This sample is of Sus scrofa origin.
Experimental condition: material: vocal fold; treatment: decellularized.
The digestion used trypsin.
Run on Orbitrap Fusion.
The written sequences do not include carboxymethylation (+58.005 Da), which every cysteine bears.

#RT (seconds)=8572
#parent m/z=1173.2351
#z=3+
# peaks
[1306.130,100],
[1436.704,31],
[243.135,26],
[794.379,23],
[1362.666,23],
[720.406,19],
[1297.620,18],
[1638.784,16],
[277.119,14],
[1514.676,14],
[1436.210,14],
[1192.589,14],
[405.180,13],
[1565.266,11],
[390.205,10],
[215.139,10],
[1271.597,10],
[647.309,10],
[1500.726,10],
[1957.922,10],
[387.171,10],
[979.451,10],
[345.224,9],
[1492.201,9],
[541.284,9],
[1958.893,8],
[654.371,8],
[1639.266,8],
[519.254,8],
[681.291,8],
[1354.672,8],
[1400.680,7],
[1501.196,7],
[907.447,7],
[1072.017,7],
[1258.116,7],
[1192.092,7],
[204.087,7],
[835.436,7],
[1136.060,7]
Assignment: IEFEQFLPMLQAISNNKDQGSYEDFVEGLR
Match probability: 0.90
Mods: none; Elemental formula: C157H237N39O51S; Monoisotopic mass: 3516.6871 Da; Error: -1.0 ppm; Backbone bonds with an ion: 13 of 29; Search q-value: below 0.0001; Observed mass: 3516.683 Da; Order not fixed by the main ion series: I1-E2, P8-M9, L10-I13, S14-K17, D18-Q19, G20-E23, F25-E27, G28-R30
Peaks accounted for: y3 +GLR = 345.224, y6 +FVE = 720.406, y7 +D = 835.436, y11 = 1271.597, y13 +DQ = 1514.676, y17 = 1957.922, y17²⁺ = 979.451, y21²⁺ = 1192.092, y23²⁺ +PM = 1306.130, y24²⁺ +L = 1362.666, y25²⁺ +F = 1436.210, b2 +IE = 243.135, b3 +F = 390.205, b4 +E = 519.254, b5 +Q = 647.309, b6 +F = 794.379, b7 +L = 907.447, y23-NH3²⁺ = 1297.620, a2 = 215.139, internal-EF = 277.119, internal-FEQ-H2O = 387.171, internal-FEQ = 405.180, internal-PMLQA = 541.284, internal-PMLQAI = 654.371, y21²⁺ iso1 = 1192.589, y25²⁺ iso1 = 1436.704